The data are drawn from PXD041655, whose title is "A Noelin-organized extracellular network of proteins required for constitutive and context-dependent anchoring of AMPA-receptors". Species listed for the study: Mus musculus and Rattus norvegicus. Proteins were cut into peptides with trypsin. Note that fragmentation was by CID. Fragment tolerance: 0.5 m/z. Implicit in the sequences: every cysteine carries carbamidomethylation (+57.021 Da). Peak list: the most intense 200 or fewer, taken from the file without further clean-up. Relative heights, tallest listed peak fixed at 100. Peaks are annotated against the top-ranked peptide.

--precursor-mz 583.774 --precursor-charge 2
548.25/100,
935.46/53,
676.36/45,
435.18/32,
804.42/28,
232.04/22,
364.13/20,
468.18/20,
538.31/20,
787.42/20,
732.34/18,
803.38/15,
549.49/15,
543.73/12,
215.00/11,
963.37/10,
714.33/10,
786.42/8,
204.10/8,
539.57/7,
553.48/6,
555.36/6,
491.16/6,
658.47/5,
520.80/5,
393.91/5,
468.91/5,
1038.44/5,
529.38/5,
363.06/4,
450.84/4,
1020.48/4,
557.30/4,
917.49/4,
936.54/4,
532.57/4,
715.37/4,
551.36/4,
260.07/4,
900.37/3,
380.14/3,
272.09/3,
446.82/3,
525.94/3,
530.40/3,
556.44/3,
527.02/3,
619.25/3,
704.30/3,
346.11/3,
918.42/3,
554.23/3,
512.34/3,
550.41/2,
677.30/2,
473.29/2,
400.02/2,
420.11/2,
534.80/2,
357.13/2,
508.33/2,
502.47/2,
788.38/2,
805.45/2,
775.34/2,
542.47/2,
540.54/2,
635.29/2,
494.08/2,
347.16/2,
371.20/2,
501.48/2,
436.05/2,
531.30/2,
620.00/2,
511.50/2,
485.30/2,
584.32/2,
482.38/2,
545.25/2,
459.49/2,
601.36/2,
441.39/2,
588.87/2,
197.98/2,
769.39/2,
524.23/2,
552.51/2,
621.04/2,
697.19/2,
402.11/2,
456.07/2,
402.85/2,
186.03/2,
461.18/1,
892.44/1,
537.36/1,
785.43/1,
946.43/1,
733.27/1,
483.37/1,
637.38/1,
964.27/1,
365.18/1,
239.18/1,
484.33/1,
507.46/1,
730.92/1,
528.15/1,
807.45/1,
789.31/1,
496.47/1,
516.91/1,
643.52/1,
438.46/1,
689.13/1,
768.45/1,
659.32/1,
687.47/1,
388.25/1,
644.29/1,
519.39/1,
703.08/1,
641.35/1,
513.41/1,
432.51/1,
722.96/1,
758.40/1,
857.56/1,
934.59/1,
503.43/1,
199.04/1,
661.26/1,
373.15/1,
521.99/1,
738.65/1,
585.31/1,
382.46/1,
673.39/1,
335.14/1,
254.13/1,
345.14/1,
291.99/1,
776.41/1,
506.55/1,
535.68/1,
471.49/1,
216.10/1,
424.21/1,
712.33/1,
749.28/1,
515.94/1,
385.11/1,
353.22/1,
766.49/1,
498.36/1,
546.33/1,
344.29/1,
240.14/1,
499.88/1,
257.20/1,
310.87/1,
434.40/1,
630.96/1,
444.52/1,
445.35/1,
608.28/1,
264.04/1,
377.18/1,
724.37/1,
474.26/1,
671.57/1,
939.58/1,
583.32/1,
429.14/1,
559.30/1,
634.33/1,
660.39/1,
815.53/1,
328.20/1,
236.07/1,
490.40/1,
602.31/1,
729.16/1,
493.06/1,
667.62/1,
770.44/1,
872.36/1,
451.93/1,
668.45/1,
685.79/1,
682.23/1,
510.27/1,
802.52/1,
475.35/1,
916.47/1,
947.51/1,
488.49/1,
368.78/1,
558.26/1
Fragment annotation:
364.13	y3
435.18	y4
548.25	y5
676.36	y6
804.42	y7
935.46	y8
468.18	y8 2+
232.04	b2
363.06	b3
491.16	b4
619.25	b5
732.34	b6
803.38	b7
963.37	b8
1020.48	b9
787.42	y7-NH3
917.49	y8-H2O
215.00	b2-NH3
714.33	b6-H2O
704.30	a6
775.34	a7
365.18	y3 isotope
436.05	y4 isotope
677.30	y6 isotope
733.27	b6 isotope
788.38	y7-NH3 isotope
805.45	y7 isotope
936.54	y8 isotope
964.27	b8 isotope
Proposed peptides:
1. ACMQKLACGK - confident
PTMs: only the fixed ones
Molecular formula: C46H83N15O14S3
Calculated mass: 1165.5406 Da
Matched intensity: 56%
Backbone bonds with an ion: 8 of 9
Neutral mass: 1165.533 Da
Order not shown by the fragments: A1-C2